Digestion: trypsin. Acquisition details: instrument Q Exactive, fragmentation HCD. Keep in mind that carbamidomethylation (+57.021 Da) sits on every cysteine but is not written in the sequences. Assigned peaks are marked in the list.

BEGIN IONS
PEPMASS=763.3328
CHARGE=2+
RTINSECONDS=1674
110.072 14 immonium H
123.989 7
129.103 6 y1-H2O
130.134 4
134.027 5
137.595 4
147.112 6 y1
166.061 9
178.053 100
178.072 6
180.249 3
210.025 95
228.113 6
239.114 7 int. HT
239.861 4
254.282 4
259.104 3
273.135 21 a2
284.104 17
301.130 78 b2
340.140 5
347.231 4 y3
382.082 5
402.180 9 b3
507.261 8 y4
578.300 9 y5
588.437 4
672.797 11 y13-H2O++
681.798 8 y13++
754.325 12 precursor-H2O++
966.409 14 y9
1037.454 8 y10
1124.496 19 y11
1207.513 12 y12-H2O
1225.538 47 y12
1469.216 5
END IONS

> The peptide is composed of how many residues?
Its length is 14 residues.

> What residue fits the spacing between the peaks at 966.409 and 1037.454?
The gap equals 71.045 and corresponds to alanine (A), which has a residue mass of 71.037.

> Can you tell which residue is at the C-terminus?
Lysine (K).

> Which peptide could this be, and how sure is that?
1. YHTSASGDEACSLK [0.99]

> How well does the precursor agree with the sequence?
Calculation gives m/z 763.3330, hence an error of -0.3 ppm.

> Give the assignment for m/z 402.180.
m/z 402.180 is b3: the first 3 residues (YHT), charge 1+.

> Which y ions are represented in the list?
y1, y3, y4, y5, y9, y10, y11, y12 and y13.

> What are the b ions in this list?
b2 and b3.